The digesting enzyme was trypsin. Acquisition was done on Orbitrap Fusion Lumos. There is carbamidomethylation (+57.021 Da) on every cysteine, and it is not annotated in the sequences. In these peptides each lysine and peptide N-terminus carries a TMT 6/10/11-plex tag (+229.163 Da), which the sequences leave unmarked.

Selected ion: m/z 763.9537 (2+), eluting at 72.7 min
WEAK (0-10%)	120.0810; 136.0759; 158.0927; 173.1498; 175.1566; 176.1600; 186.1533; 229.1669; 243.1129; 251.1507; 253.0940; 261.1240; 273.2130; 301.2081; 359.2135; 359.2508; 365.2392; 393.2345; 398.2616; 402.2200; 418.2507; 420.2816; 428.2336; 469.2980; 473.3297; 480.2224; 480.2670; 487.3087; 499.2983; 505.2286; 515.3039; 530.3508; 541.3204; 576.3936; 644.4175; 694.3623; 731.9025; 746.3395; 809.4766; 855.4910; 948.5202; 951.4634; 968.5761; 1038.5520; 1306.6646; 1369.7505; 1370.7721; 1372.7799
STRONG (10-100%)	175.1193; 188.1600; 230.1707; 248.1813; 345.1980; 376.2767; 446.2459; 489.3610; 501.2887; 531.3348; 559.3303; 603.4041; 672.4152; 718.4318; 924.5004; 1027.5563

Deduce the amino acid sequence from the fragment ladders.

From precursor m/z 763.9537 and charge 2+, the neutral mass comes to 1525.893 Da.

From a start of water plus a proton (19.018), the y ions read from the C-terminal end:
y1 376.2767: +357.2589 = K(+229.16)
y2 489.3610: +113.0843 = L/I
y3 603.4041: +114.0431 = N
y4 718.4318: +115.0277 = D
y5 855.4910: +137.0592 = H
y6 968.5761: +113.0851 = L/I
The whole peptide (MH+) lies 558.32 above the last y ion, matching an unassigned stretch

The b ladder begins at 1.007 (a proton) and is read from the N-terminus:
b1 345.1980: +344.1907 = D with the terminal +229.16
b2 446.2459: +101.0479 = T
b3 559.3303: +113.0844 = L/I
b4 672.4152: +113.0849 = L/I
b5 809.4766: +137.0614 = H
b6 924.5004: +115.0238 = D
b7 1038.5520: +114.0516 = N
Delta (MH+ - H2O - last b): 470.34 = a gap that could be K(+229.16) + L/I

The matched peptide is DTILHDNLK, calculated mass 1525.887 Da. The ladders do not distinguish L from I.

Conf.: confident
Peak identities:
ion	m/z
tag ion	230.1707
y1+	376.2767
b2+	446.2459
b3+	559.3303
b4+	672.4152
y3+	603.4041
b1+	345.1980
y4+	718.4318
b6+	924.5004
a3+	531.3348
y2+	489.3610
y5+	855.4910
y6+	968.5761
a2+	418.2507
b5+	809.4766
b3-H2O+	541.3204
a4+	644.4175
internal HD	253.0940
internal LH	251.1507
internal LHDN	480.2224
y1-NH3+	359.2508
b2-H2O+	428.2336
b7+	1038.5520